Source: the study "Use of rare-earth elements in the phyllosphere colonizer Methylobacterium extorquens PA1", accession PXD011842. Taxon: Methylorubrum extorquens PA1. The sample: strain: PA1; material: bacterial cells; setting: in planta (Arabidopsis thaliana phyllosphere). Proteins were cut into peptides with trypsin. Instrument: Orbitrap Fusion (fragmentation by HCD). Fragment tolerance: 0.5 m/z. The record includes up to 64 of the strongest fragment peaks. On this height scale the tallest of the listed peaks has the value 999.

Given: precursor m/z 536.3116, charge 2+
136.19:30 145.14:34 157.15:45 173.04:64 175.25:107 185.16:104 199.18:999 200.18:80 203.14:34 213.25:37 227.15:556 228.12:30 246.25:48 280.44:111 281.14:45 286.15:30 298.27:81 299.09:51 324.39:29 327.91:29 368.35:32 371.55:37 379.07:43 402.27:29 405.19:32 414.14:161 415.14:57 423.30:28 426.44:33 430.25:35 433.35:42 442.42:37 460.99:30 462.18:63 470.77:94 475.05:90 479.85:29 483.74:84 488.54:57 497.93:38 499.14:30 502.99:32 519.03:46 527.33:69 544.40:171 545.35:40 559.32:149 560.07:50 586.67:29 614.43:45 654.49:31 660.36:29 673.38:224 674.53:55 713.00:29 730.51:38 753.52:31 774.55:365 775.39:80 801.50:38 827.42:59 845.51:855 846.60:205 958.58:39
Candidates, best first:
1. LLATENALAR - 99%
Mods: none
Neutral mass: 1070.609 Da
Assignments:
136.19 30 none
145.14 34 none
157.15 45 y1-H2O+
173.04 64 none
175.25 107 y1+
185.16 104 none
199.18 999 a2+
200.18 80 none
203.14 34 none
213.25 37 none
227.15 556 b2+
228.12 30 none
246.25 48 y2+
280.44 111 none
281.14 45 none
286.15 30 none
298.27 81 b3+
299.09 51 none
324.39 29 none
327.91 29 none
368.35 32 none
371.55 37 none
379.07 43 none
402.27 29 none
405.19 32 none
414.14 161 none
415.14 57 none
423.30 28 y8++
426.44 33 none
430.25 35 y4+
433.35 42 none
442.42 37 none
460.99 30 none
462.18 63 none
470.77 94 y9-H2O++
475.05 90 none
479.85 29 y9++
483.74 84 none
488.54 57 none
497.93 38 none
499.14 30 none
502.99 32 none
519.03 46 none
527.33 69 none
544.40 171 y5+
545.35 40 y5+ 13C
559.32 149 none
560.07 50 none
586.67 29 none
614.43 45 a6+
654.49 31 none
660.36 29 none
673.38 224 y6+
674.53 55 y6+ 13C
713.00 29 none
730.51 38 none
753.52 31 none
774.55 365 y7+
775.39 80 y7+ 13C
801.50 38 none
827.42 59 y8-H2O+
845.51 855 y8+
846.60 205 y8+ 13C
958.58 39 y9+